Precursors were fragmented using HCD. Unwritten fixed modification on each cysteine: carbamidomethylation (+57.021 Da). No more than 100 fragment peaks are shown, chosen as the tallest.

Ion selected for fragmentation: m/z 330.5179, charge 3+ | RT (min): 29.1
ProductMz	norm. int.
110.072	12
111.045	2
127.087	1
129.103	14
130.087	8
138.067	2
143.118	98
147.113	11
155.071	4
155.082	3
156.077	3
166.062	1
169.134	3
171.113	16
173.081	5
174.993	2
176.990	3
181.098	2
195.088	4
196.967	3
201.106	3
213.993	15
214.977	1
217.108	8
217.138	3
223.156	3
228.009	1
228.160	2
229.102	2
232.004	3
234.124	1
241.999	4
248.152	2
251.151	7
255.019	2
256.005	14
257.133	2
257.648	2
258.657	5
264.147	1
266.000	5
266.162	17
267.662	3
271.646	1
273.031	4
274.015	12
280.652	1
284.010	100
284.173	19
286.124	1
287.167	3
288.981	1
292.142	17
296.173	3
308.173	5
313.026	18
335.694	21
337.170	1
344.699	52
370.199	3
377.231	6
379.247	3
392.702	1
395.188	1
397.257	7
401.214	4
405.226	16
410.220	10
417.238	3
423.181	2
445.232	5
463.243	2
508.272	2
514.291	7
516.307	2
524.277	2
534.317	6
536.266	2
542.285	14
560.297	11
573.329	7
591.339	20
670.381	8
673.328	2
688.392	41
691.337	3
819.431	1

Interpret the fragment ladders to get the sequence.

For precursor m/z 330.5179 and charge 3+: neutral mass 988.532 Da.

y ladder, read from the C-terminal end, beginning with water plus a proton (19.018):
y1 147.113: +128.095 = K
y2 284.173: +137.060 = H
y3 397.257: +113.084 = L/I
y4 534.317: +137.060 = H
y5 591.339: +57.022 = G
y6 688.392: +97.053 = P
y7 819.431: +131.039 = M
How far from the last y ion to MH+? 170.11 = a gap, perhaps A + V, or G + L/I

Sequence with mass gaps: (170.11 Da)MPGHLHK. L is written for L/I.

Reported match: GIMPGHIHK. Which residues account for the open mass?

170.11 = GI (calculated 170.106)
Its calculated mass is 988.528 Da, and the precursor gives 988.532.

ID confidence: secure, 99%
Peak labels:
| m/z | ion |
|---|---|
| 110.072 | H immonium |
| 127.087 | internal PG-CO |
| 129.103 | y1-H2O |
| 130.087 | y1-NH3 |
| 143.118 | a2 |
| 147.113 | y1 |
| 155.082 | internal PG |
| 171.113 | b2 |
| 195.088 | internal GH |
| 201.106 | internal MP-CO |
| 223.156 | internal HI-CO |
| 229.102 | internal MP |
| 251.151 | internal HI |
| 266.162 | y2-H2O |
| 267.662 | y4 2+ |
| 284.173 | y2 |
| 286.124 | internal MPG |
| 292.142 | internal PGH |
| 296.173 | y5 2+ |
| 308.173 | internal GHI |
| 344.699 | y6 2+ |
| 379.247 | y3-H2O |
| 397.257 | y3 |
| 405.226 | internal PGHI |
| 410.220 | y7 2+ |
| 423.181 | internal MPGH |
| 445.232 | internal GHIH |
| 516.307 | y4-H2O |
| 534.317 | y4 |
| 542.285 | internal PGHIH |
| 591.339 | y5 |
| 688.392 | y6 |
| 819.431 | y7 |